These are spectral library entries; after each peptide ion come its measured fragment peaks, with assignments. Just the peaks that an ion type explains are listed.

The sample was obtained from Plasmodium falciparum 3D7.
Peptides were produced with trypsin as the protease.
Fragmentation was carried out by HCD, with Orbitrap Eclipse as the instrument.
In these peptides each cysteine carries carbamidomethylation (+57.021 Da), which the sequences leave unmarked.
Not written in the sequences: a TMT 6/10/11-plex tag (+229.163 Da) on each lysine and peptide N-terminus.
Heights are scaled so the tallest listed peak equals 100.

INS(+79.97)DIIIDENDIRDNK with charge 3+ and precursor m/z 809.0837
230.1700 (100) [tag ion] 315.2593 (13) [a1] 343.2541 (14) [b1]
376.2755 (22) [y1] 437.7689 (35) [y5(2+)] 457.2968 (9) [b2]
473.2911 (3) [y2-NH3] 490.3186 (15) [y2] 526.3185 (6) [b3-H3PO4]
552.3032 (4) [y7(2+)] 605.3452 (8) [y3] 616.8250 (12) [y8(2+)]
641.3449 (14) [b4-H3PO4] 739.3226 (3) [b4] 744.4188 (5) [y4-NH3]
754.4282 (7) [b5-H3PO4] 776.4238 (4) [precursor-H3PO4(3+)] 824.4073 (2) [a5]
843.9647 (3) [y12(2+)] 844.4664 (6) [y12(2+) 13C] 852.4060 (3) [b5]
867.5122 (5) [b6-H3PO4] 874.5292 (4) [y5] 965.4897 (3) [b6]
993.0083 (2) [y15-H3PO4(2+)] 1078.5812 (2) [b7] 1095.6222 (3) [b8-H3PO4]
1232.6459 (4) [y8] 1460.7498 (3) [y10]
Confidence: very strong, 99%

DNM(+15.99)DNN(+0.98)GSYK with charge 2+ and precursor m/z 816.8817
136.0757 (2) [Imm-Y] 230.1700 (77) [tag ion] 317.2022 (8) [a1]
345.1971 (38) [b1] 376.2757 (32) [y1] 431.2452 (32) [a2]
459.2401 (21) [b2] 539.3391 (19) [y2] 542.2775 (7) [b3-CH4SO]
626.3712 (11) [y3] 657.3043 (43) [b4-CH4SO] 665.3815 (4) [y4-H2O]
683.3925 (100) [y4] 721.3027 (4) [b4] 771.3471 (13) [b5-CH4SO]
780.4091 (2) [y5-H2O] 781.3932 (3) [y5-NH3] 784.8832 (65) [precursor-CH4SO(2+)]
798.4195 (18) [y5] 835.3446 (2) [b5] 886.3736 (47) [b6-CH4SO]
894.4501 (2) [y6-H2O] 895.4363 (4) [y6-NH3] 912.4622 (18) [y6]
943.3946 (5) [b7-CH4SO] 950.3715 (4) [b6] 1027.4889 (8) [y7]
1030.4266 (4) [b8-CH4SO] 1110.5255 (4) [y8-CH4SO] 1193.4891 (4) [b9-CH4SO]
1224.5681 (6) [y9-CH4SO]
Confidence: very strong, 99%